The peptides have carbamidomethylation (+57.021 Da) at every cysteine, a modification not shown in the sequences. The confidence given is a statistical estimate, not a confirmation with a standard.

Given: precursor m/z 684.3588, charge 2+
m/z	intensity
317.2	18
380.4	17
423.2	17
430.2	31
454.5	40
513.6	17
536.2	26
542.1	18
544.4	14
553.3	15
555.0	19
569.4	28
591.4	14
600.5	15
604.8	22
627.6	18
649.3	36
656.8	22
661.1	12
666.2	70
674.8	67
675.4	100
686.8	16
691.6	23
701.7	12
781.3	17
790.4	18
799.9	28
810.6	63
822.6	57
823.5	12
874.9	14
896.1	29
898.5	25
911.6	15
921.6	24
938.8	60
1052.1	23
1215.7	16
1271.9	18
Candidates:
- NSDIQGALDSITK[Label:13C(6)]	99%
Modified residues: a heavy SILAC label on K13 | Chemical formula: C50[13C]6H96N16O23 | Theoretical neutral mass: 1366.7036 Da | Error: -0.4 ppm | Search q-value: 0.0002 | Source protein: Laminin subunit beta-1 (Lamb1, P02469) | Residues: 1311-1323 | Organism: Mus musculus
Explained peaks:
317.2	18	b3
380.4	17	?
423.2	17	?
430.2	31	b4
454.5	40	y4
513.6	17	?
536.2	26	?
542.1	18	?
544.4	14	?
553.3	15	?
555.0	19	?
569.4	28	y5
591.4	14	?
600.5	15	?
604.8	22	?
627.6	18	y12²⁺
649.3	36	?
656.8	22	?
661.1	12	?
666.2	70	?
674.8	67	?
675.4	100	precursor-H2O²⁺
686.8	16	?
691.6	23	?
701.7	12	?
781.3	17	?
790.4	18	?
799.9	28	?
810.6	63	y8
822.6	57	?
823.5	12	?
874.9	14	?
896.1	29	?
898.5	25	?
911.6	15	?
921.6	24	y9-NH3
938.8	60	y9
1052.1	23	?
1215.7	16	b12
1271.9	18	?

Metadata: Organism(s): Mus musculus. Sample conditions: strain: TtT/GF; material: cultured cells; silac mix: vehicle (light) and TGFβ (heavy); fraction: fraction 2. The digesting enzyme was trypsin. These spectra were measured on LTQ Orbitrap. Fragment masses are of low resolution, good to about 0.5 m/z.